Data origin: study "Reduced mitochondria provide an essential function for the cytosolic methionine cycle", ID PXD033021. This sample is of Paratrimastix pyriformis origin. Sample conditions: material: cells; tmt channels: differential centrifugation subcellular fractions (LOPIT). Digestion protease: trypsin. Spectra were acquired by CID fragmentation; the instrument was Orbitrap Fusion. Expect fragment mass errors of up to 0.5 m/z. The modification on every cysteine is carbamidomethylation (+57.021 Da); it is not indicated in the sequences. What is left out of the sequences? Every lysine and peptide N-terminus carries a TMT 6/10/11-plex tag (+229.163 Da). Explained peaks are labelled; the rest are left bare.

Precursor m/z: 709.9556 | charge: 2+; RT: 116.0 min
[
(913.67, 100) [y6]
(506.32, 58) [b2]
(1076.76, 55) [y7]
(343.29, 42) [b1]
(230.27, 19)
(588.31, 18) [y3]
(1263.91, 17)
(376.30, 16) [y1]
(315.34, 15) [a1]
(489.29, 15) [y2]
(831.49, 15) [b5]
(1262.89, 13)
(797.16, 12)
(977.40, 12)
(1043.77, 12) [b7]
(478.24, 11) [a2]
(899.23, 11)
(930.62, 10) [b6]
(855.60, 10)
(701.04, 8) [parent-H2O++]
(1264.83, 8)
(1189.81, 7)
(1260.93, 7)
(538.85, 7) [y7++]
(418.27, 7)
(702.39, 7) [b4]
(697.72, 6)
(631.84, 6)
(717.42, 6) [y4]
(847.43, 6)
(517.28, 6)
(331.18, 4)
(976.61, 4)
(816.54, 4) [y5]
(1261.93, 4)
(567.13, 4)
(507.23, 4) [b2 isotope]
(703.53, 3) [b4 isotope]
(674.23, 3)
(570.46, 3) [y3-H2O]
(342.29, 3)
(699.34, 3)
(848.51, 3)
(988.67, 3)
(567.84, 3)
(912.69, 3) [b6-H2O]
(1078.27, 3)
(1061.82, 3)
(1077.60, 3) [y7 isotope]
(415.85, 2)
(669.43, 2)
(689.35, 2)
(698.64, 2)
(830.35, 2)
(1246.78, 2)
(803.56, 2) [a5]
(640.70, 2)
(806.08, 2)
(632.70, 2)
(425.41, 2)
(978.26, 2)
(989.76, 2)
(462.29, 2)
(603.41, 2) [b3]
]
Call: IYPVEVLK
Certainty: very strong
Modified residues: only the fixed ones
Backbone bonds with an ion: 7 of 7
Source protein: Aspartate aminotransferase (PAPYR_10342, A0ABQ8U9X9)
Position in protein: 187-194
Taxon: Paratrimastix pyriformis
Stretches of unproven order: none